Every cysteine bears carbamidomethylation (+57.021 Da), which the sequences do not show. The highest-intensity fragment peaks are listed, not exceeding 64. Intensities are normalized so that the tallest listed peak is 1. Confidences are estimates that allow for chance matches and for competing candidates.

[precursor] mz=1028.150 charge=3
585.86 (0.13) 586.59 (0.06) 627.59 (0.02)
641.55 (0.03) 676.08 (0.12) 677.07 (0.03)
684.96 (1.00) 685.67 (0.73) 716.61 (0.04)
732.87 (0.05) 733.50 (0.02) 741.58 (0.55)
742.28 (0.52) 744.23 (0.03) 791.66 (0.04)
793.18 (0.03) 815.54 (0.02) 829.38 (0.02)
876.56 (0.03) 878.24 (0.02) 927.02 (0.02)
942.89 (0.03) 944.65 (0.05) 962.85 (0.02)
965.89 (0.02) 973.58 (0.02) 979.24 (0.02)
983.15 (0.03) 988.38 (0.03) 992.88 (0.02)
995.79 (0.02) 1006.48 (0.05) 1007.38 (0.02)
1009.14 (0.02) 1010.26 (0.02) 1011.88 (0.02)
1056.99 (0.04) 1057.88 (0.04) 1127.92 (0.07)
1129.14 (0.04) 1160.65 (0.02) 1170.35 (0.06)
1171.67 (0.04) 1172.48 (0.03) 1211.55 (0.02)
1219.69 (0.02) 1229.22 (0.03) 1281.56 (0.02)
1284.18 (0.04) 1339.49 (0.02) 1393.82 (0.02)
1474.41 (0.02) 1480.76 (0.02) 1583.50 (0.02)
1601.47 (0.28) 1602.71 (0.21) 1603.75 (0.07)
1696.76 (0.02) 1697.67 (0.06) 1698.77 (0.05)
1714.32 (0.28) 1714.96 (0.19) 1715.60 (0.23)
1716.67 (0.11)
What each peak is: none
Rank 1: not identified
Observed mass: 3081.428 Da

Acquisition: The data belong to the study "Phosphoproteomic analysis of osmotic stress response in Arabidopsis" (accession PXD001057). The sample was sourced from Arabidopsis thaliana. Mass spectrometer: LTQ Orbitrap. Fragment masses are of low resolution, good to about 0.5 m/z.